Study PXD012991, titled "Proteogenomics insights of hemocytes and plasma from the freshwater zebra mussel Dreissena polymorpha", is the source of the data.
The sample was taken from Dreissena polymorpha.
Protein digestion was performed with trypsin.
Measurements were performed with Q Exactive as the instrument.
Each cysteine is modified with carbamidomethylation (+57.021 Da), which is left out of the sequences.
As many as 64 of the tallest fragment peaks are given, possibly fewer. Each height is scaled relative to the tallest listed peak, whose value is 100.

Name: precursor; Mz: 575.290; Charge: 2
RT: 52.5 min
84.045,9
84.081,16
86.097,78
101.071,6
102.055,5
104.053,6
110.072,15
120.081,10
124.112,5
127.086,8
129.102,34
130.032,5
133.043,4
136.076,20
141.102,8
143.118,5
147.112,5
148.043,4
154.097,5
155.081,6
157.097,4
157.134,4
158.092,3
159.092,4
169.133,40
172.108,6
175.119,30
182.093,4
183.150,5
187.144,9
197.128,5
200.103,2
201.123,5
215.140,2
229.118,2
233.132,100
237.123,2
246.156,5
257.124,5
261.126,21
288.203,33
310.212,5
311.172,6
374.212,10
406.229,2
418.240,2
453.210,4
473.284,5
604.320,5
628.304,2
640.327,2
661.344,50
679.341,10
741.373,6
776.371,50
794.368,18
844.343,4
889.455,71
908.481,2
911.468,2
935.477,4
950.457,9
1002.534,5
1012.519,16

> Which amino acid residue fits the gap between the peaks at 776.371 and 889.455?
Taking the difference yields 113.084, in agreement with leucine or isoleucine (L/I), residue mass 113.084.

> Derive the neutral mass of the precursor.
From (m/z − 1.00728) × 2 we get 1148.565 Da.

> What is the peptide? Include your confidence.
  M(+15.99)IIDGMNIAR: 0.99

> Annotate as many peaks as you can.
86.097 imm L/I; 104.053 imm M; 158.092 y1-NH3; 175.119 y1; 197.128 b2-CH4SO; 201.123 int(ID-CO); 229.118 int(ID); 233.132 a2; 246.156 y2; 261.126 b2; 310.212 b3-CH4SO; 374.212 b3; 473.284 y4; 604.320 y5; 661.344 y6; 776.371 y7; 889.455 y8; 911.468 b9-CH4SO; 1002.534 y9